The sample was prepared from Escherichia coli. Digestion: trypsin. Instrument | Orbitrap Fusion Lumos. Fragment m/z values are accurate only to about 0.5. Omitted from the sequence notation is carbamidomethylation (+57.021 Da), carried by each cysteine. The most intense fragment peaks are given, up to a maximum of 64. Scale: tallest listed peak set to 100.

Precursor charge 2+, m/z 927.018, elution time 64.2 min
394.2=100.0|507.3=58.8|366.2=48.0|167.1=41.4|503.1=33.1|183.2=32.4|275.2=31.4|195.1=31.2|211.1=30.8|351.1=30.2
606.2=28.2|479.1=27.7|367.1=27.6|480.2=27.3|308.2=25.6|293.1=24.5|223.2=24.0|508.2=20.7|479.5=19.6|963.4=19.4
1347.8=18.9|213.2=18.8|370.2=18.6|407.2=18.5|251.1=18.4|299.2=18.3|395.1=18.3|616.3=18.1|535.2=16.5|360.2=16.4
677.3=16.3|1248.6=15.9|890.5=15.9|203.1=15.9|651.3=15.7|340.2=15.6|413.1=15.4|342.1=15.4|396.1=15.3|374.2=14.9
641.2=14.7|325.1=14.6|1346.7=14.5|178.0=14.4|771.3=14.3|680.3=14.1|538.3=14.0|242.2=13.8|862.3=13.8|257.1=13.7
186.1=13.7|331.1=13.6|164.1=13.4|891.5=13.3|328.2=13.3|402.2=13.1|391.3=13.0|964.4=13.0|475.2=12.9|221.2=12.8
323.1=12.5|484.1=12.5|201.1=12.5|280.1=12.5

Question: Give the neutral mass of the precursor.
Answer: First m/z − 1.00728, then × 2: 1852.021 Da.

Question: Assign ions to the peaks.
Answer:
  275.2 y2
  680.3 y5
  890.5 y7
  1346.7 y12
  257.1 b3
  394.2 b4
  507.3 b5
  606.2 b6
  677.3 b7
  862.3 b9
  963.4 b10
  366.2 a4
  395.1 b4+i
  508.2 b5+i
  964.4 b10+i

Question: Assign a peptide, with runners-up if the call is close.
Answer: AQGHIVAGQTPLYEIKK
Match probability: 0.99
Other candidates: none found

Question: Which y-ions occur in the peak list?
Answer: y2, y5, y7 and y12.